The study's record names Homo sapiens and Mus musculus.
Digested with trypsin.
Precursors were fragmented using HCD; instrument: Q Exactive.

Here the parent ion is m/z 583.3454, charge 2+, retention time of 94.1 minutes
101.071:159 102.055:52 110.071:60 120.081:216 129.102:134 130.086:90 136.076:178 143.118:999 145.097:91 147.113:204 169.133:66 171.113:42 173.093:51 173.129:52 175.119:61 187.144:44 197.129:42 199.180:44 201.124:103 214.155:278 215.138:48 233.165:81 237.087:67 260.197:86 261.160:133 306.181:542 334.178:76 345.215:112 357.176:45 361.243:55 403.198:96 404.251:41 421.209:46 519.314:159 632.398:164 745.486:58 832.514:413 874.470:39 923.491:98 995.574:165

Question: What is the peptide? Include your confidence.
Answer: (cam)-LYSILGTTLK
Posterior probability: 85%
Other candidates: other [15%]

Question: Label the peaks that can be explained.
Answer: {"129.10": "y1-H2O", "130.09": "y1-NH3", "136.08": "imm(Y)", "143.12": "a1", "147.11": "y1", "171.11": "b1", "173.13": "internal SI-CO", "187.14": "internal TL-CO", "197.13": "internal TL-H2O", "201.12": "internal SI", "215.14": "internal TL", "260.20": "y2", "306.18": "a2", "334.18": "b2", "361.24": "y3", "403.20": "b3-H2O", "421.21": "b3", "519.31": "y5", "632.40": "y6", "745.49": "y7", "832.51": "y8", "995.57": "y9"}

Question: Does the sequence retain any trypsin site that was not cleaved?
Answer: It has none.

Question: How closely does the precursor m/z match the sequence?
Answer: +0.7 ppm, based on a calculated m/z of 583.3450.

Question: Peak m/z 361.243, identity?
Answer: m/z: 361.243 | Ion: y3 | Description: the last 3 residues (TLK), charge 1+